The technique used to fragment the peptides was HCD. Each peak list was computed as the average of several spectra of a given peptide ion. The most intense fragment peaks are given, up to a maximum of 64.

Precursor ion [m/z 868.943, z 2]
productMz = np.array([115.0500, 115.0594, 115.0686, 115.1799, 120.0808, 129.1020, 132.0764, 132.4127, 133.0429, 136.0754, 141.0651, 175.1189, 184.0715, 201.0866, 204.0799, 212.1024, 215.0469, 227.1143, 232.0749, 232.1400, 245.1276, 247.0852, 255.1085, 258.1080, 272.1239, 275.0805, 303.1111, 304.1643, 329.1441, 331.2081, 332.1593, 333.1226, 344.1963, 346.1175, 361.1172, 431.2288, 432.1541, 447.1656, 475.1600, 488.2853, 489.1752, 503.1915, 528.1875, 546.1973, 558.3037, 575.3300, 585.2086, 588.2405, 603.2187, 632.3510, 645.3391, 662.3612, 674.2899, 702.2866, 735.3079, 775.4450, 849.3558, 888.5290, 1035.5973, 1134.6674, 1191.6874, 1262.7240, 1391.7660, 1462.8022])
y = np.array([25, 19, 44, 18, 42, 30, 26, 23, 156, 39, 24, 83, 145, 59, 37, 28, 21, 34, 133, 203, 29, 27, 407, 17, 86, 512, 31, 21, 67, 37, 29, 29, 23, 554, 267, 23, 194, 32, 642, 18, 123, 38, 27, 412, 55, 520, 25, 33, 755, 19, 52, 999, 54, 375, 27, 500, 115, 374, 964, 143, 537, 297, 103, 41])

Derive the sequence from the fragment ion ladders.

The precursor has m/z 868.943 and charge 2+, which gives a neutral mass of 1735.871 Da.

y series, C-terminal end first, starting from the mass of water plus a proton (19.018):
y1 175.1189: +156.1011 = R
y2 232.1400: +57.0211 = G
y3 331.2081: +99.0681 = V
y5 575.3300: +244.1219 = possibly F + P, or L/I + M
y6 662.3612: +87.0312 = S
y7 775.4450: +113.0838 = L/I
y8 888.5290: +113.0840 = L/I
y9 1035.5973: +147.0683 = F
y10 1134.6674: +99.0701 = V
y11 1191.6874: +57.0200 = G
y12 1262.7240: +71.0366 = A
y13 1391.7660: +129.0420 = E
y14 1462.8022: +71.0362 = A
The whole peptide (MH+) lies 274.08 above the last y ion, matching residues left unassigned

b series, read from the N-terminus, beginning at a proton (1.007):
b 115.0500: +114.0427 = a mass that would fit N, or G + G
b 275.0805: +160.0305 = possibly C + G
b 346.1175: +71.0370 = A
b 475.1600: +129.0425 = E
b 546.1973: +71.0373 = A
b 603.2187: +57.0214 = G
b 702.2866: +99.0679 = V
b 849.3558: +147.0692 = F

Result: [gap 114.0427][gap 160.0305]AEAGVFLLS[gap 244.1219]VGR, incomplete where a mass is shown. L = Leu or Ile.

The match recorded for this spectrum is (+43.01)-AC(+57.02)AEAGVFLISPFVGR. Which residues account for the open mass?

(+43.01)-A weighs 114.043, for the gap of 114.0427.
C(+57.02) weighs 160.031, for the gap of 160.0305.
PF weighs 244.121, for the gap of 244.1219.
Whole peptide: calculated 1735.872 Da, measured 1735.871.

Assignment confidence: 99%
Matched peaks:
| m/z | ion |
|---|---|
| 115.0500 | b1 |
| 120.0808 | F immonium |
| 133.0429 | C(cam) immonium |
| 175.1189 | y1 |
| 201.0866 | internal AE |
| 204.0799 | internal C(+57.02)A-CO |
| 232.0749 | internal C(+57.02)A |
| 232.1400 | y2 |
| 245.1276 | internal PF |
| 247.0852 | a2 |
| 258.1080 | internal EAG |
| 272.1239 | internal AEA |
| 275.0805 | b2 |
| 304.1643 | internal GVF |
| 329.1441 | internal AEAG |
| 331.2081 | y3 |
| 332.1593 | internal SPF |
| 344.1963 | internal PFV |
| 346.1175 | b3 |
| 361.1172 | internal C(+57.02)AE |
| 431.2288 | internal SPFV |
| 432.1541 | internal C(+57.02)AEA |
| 447.1656 | a4 |
| 475.1600 | b4 |
| 528.1875 | b5-H2O |
| 546.1973 | b5 |
| 558.3037 | y5-NH3 |
| 575.3300 | y5 |
| 585.2086 | b6-H2O |
| 603.2187 | b6 |
| 645.3391 | y6-NH3 |
| 662.3612 | y6 |
| 674.2899 | a7 |
| 702.2866 | b7 |
| 775.4450 | y7 |
| 849.3558 | b8 |
| 888.5290 | y8 |
| 1035.5973 | y9 |
| 1134.6674 | y10 |
| 1191.6874 | y11 |
| 1262.7240 | y12 |
| 1391.7660 | y13 |
| 1462.8022 | y14 |